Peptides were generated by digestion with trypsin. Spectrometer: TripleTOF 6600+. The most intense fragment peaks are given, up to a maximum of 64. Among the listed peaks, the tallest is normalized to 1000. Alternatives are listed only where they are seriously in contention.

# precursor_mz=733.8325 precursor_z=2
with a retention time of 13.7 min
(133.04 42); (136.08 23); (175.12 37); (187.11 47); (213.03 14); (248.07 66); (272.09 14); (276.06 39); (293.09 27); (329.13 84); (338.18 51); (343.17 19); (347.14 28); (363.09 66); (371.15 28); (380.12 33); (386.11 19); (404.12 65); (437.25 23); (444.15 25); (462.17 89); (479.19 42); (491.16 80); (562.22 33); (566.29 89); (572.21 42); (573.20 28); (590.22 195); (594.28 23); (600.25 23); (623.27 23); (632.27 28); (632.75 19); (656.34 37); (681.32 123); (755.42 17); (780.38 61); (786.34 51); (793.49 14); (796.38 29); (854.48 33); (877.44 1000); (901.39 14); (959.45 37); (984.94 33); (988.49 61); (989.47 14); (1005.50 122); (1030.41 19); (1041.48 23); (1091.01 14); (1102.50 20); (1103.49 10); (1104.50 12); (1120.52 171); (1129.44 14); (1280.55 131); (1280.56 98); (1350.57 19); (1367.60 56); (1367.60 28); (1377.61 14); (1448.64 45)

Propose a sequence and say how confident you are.
  VSC(+57.02)DQPVDEVYR: 0.99

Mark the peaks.
133.04 C(cam) immonium | 136.08 Y immonium | 175.12 y1 | 187.11 b2 | 248.07 int(SC(+57.02)) | 276.06 int(C(+57.02)D) | 329.13 b3-18 | 338.18 y2 | 347.14 b3 | 363.09 int(SC(+57.02)D) | 404.12 int(C(+57.02)DQ) | 437.25 y3 | 444.15 b4-18 | 462.17 b4 | 566.29 y4 | 572.21 b5-18 | 573.20 b5-17 | 590.22 b5 | 632.27 y10-17^2 | 681.32 y5 | 780.38 y6 | 786.34 b7 | 877.44 y7 | 988.49 y8-17 | 1005.50 y8 | 1030.41 b9 | 1102.50 y9-18 | 1103.49 y9-17 | 1104.50 y9-17+i | 1120.52 y9 | 1280.56 y10 | 1350.57 y11-17 | 1367.60 y11

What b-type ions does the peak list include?
b2, b3, b4, b5, b7 and b9.